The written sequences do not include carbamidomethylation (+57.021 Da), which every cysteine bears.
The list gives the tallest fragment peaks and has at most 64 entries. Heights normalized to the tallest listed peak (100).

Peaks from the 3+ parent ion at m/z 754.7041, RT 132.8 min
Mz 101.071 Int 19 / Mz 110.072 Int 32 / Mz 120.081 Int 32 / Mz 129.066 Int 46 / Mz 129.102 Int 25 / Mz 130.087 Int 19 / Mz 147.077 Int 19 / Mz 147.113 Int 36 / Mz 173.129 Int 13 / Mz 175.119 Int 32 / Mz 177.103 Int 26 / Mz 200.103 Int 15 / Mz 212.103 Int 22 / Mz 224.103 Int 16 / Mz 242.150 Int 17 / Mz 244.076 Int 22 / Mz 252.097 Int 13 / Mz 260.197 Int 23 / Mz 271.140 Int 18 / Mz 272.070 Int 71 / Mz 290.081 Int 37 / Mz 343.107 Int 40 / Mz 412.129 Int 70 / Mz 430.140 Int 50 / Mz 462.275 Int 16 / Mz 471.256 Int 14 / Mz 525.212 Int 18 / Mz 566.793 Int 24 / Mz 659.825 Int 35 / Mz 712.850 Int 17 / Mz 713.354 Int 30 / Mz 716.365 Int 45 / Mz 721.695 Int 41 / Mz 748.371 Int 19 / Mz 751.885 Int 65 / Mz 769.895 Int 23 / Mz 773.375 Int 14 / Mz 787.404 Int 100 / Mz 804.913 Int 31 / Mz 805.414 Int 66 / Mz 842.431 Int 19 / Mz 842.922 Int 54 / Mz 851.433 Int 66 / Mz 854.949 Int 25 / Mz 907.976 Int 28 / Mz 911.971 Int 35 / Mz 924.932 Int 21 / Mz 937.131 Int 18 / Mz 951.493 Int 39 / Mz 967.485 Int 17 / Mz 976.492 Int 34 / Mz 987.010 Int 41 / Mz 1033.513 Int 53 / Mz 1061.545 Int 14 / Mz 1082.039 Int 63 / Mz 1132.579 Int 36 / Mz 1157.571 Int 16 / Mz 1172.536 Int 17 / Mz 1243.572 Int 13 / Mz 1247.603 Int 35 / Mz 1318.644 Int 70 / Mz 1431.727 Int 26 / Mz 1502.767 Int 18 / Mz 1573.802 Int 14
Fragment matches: 147.11 (y1 +K), 260.20 (y2 +L), 462.28 (y4 +MA), 1061.55 (y9), 1132.58 (y10 +A), 566.79 (y10^2), 1247.60 (y11 +D), 1318.64 (y12 +A), 659.83 (y12^2), 1431.73 (y13 +I), 716.37 (y13^2), 1502.77 (y14 +A), 751.89 (y14^2), 1573.80 (y15 +A), 787.40 (y15^2), 851.43 (y16^2 +Q), 907.98 (y17^2 +L), 951.49 (y18^2 +S), 987.01 (y19^2 +A), 290.08 (b2 +Q(+0.98)C), 129.10 (y1-H2O), 130.09 (y1-NH3), 842.43 (y16-H2O^2), 842.92 (y16-NH3^2), 272.07 (b2-H2O), 343.11 (b3-H2O), 430.14 (b4-H2O), 200.10 (internal-QA), 242.15 (internal-LQ), 271.14 (internal-QAA), 101.07 (Imm-Q)
Rank 1: Q(+0.98)CASLQAAIADAEQRGEMALK, 95%
Calculated monoisotopic mass: 2261.0780 Da | Mass error: +5.5 ppm | Backbone bonds with an ion: 14 of 20 | Precursor neutral mass: 2261.090 Da

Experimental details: Sampled organism(s): Homo sapiens. Experimental condition: material: stimulated saliva; extract: LysC and trypsin digest; method: nano-LC C18 reversed phase, Q Exactive HF, top12 DDA HCD. enzyme=trypsin. Ion dissociation was performed by HCD.